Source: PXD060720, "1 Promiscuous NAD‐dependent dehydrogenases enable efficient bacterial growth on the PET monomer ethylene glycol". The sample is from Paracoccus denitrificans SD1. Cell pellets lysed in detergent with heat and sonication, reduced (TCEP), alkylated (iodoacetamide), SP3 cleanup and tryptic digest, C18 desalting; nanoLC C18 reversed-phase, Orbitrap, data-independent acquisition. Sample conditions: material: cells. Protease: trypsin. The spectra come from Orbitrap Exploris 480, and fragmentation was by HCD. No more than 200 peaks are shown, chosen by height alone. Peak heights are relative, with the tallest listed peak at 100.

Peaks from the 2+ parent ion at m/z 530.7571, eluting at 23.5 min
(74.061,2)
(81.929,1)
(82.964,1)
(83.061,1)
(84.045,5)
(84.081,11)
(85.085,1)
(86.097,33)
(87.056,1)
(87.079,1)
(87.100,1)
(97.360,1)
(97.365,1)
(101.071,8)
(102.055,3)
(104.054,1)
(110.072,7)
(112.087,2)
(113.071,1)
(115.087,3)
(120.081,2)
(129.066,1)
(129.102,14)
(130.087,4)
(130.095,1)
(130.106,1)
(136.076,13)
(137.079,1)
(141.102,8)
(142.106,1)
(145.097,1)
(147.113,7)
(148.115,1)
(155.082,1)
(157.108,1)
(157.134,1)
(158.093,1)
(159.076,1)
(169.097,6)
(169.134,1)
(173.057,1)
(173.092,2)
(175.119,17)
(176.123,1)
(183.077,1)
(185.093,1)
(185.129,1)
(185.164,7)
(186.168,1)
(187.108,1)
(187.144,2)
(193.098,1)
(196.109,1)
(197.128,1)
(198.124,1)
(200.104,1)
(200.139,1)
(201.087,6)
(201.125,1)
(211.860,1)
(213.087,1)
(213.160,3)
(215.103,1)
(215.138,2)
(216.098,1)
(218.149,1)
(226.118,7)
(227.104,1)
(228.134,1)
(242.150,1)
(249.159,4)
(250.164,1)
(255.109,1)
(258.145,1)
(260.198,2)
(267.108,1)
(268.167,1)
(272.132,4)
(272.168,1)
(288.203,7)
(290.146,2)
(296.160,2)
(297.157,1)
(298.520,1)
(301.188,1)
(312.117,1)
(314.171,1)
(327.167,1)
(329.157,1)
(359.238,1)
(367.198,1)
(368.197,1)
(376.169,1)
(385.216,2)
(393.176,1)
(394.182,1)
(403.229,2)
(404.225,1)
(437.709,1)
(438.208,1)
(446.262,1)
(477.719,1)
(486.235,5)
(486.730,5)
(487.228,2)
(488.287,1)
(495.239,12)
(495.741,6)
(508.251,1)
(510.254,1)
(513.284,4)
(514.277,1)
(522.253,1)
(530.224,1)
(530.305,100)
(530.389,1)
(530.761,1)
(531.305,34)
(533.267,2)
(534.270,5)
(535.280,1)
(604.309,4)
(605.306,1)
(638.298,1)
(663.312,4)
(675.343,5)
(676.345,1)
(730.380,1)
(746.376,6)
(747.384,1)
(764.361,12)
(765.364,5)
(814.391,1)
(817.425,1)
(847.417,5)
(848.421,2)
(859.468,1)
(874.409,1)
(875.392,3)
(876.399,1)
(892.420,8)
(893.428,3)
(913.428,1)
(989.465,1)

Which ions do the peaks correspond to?
74.061 immonium T, 84.045 immonium E-H2O, 86.097 immonium L/I, 87.100 immonium L/I M+1, 101.071 immonium Q, 102.055 immonium E, 104.054 immonium M, 112.087 immonium R-NH3, 141.102 a2, 142.106 a2 M+1, 157.108 y1-H2O, 158.093 y1-NH3, 169.097 b2, 175.119 y1, 176.123 y1 M+1, 198.124 internal PQ-CO, 226.118 internal PQ, 272.132 y2-H2O, 290.146 y2, 297.157 b3, 327.167 internal PQT, 385.216 y3-H2O, 403.229 y3, 437.709 y7-H2O++, 438.208 y7-H2O++ M+1, 486.235 y8-H2O++, 486.730 y8-NH3++, 487.228 y8-NH3++ M+1, 495.239 y8++, 495.741 y8++ M+1, 530.761 parent++, 534.270 y4, 663.312 y5, 764.361 y6, 765.364 y6 M+1, 874.409 y7-H2O, 875.392 y7-NH3, 876.399 y7-NH3 M+1, 892.420 y7, 893.428 y7 M+1, 989.465 y8

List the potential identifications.
APQTEMLDR
Chance of being right: 99%
Other candidates: n/a

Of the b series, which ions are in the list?
b2 and b3.

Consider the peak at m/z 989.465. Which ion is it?
You are looking at y8 at m/z 989.465, which corresponds to the last 8 residues (PQTEMLDR), charge 1+.

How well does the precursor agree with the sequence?
Calculation gives m/z 530.7582, hence an error of -2.1 ppm.

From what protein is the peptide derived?
Thiamine pyrophosphate enzyme domain protein TPP-binding protein (Pden_4594, A1BAW3), residues 212 to 220.